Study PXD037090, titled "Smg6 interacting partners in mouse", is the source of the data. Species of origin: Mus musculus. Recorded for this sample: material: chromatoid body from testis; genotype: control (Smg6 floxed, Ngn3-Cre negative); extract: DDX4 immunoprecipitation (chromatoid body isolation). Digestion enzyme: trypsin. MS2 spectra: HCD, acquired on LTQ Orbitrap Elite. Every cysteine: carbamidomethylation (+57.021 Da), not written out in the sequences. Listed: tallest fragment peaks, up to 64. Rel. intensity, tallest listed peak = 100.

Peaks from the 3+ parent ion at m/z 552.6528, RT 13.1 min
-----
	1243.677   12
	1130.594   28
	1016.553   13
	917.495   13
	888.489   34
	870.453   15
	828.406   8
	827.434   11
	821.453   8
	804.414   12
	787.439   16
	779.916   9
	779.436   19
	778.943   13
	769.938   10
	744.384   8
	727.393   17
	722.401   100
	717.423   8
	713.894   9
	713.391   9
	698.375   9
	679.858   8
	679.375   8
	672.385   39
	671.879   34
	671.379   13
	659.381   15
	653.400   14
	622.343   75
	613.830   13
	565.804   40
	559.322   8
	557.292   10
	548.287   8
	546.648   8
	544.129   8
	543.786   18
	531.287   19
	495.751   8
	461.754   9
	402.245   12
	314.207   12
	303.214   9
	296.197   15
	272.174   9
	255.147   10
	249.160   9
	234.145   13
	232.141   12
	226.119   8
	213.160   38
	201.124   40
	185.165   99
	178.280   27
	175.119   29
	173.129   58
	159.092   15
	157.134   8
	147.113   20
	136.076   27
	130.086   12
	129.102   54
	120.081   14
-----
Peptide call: VLTVINQTQKENLR, probability 0.99
Matched intensity: 62%
Cleavages seen: 12 of 13
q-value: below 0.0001
Protein: Large ribosomal subunit protein uL29 (Rpl35, Q6ZWV7)
Taxon: Mus musculus
Ion assignments:
175.119 y1
402.245 y3
531.287 y4
659.381 y5
787.439 y6
888.489 y7
1016.553 y8
1130.594 y9
565.804 y9²⁺
1243.677 y10
622.343 y10²⁺
671.879 y11²⁺
722.401 y12²⁺
778.943 y13²⁺
213.160 b2
314.207 b3
557.292 y9-NH3²⁺
613.830 y10-NH3²⁺
713.391 y12-H2O²⁺
713.894 y12-NH3²⁺
769.938 y13-H2O²⁺
296.197 b3-H2O
185.165 a2
546.648 p-H2O³⁺
173.129 int. TV-CO
201.124 int. TV
672.385 y11²⁺ iso1